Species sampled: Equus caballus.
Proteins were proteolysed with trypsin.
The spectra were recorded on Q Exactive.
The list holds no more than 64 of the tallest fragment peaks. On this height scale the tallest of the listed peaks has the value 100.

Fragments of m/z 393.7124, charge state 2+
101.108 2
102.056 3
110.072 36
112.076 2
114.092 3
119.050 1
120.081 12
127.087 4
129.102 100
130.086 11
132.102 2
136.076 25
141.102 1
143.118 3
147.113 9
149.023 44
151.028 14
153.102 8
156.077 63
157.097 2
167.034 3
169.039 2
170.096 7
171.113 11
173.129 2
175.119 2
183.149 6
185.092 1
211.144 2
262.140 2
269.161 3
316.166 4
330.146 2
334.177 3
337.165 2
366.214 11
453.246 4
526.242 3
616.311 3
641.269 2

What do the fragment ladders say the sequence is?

Charge 2+ and m/z 393.7124 put the neutral mass of the precursor at 785.410 Da.

Stepping through the y ions from the C-terminus, beginning from water plus a proton (19.018):
y1 156.077: +137.059 = H
y2 269.161: +113.084 = L/I
y3 366.214: +97.053 = P
y4 453.246: +87.032 = S
y5 616.311: +163.065 = Y
Whole peptide (MH+) minus the last y ion: 170.11 = a gap that fits A + V, or G + L/I (order open)

The b ions, taken from the N-terminus, build up from a proton (1.007):
b2 171.113: +170.106 = a gap that fits A + V, or G + L/I (order open)
b3 334.177: +163.064 = Y

Combined: [170.106]YSPLH. These steps give only the mass of each gap. Each L may be isoleucine.

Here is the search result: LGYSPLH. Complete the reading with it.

- LG: calculated 170.106, observed 170.106
Its calculated mass is 785.407 Da, and the precursor gives 785.410.

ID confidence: 0.99
Peaks accounted for:
H immonium 110.072
Y immonium 136.076
a2 143.118
b2-H2O 153.102
y1 156.077
int. SP-CO 157.097
b2 171.113
int. PL-CO 183.149
int. SP 185.092
int. PL 211.144
y2 269.161
b3-H2O 316.166
b3 334.177
y6²⁺ 337.165
y3 366.214
y4 453.246
y5 616.311